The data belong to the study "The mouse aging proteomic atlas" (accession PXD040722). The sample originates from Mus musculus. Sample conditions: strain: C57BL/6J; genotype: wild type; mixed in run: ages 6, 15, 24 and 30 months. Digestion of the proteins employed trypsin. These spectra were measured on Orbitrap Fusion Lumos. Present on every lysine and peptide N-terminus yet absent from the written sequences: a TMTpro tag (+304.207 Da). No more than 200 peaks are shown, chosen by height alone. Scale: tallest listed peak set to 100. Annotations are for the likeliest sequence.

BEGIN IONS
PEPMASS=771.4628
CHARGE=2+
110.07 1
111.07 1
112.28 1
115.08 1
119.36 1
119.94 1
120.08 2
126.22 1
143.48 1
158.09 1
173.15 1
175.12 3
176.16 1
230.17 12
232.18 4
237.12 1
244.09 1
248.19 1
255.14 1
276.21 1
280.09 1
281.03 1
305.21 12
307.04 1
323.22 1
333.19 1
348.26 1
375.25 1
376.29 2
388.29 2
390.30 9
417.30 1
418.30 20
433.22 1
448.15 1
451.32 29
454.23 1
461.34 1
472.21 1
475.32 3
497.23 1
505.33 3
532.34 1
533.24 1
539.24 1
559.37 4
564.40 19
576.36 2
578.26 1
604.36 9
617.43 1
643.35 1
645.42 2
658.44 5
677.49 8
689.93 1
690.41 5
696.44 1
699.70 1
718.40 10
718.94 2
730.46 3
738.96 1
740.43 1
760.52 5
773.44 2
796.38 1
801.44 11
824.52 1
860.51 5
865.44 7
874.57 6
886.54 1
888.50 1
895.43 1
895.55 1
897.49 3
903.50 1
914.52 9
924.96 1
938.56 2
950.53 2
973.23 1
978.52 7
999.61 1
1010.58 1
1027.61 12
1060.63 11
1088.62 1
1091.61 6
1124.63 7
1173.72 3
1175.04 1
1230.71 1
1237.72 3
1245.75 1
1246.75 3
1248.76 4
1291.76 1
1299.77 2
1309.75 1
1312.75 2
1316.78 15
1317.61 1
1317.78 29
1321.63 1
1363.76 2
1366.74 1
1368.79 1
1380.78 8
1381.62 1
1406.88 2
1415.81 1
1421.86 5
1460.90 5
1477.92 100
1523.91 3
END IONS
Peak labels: 305.21 (tag ion); 390.30 (a1); 418.30 (b1); 448.15 (internal GENM[+15.9949]); 451.32 (y1); 475.32 (b2); 564.40 (y2); 576.36 (a3); 604.36 (b3); 677.49 (y3); 690.41 (a4); 718.40 (b4); 760.52 (y4-CH4SO); 801.44 (b5-CH4SO); 824.52 (y4); 865.44 (b5); 874.57 (y5-CH4SO); 914.52 (b6-CH4SO); 938.56 (y5); 950.53 (a6); 978.52 (b6); 1027.61 (b7-CH4SO); 1060.63 (y7-CH4SO); 1091.61 (b7); 1124.63 (y7)
Putative peptide: LGENM[+15.9949]ILK
Estimated confidence: confident, 99%
Chemical formula: C56[13C]14H122N12[15N]4O19S | Explained intensity: 41% | Bonds covered: 7 of 7 | Taxon: Mus musculus | Neutral mass: 1540.911 Da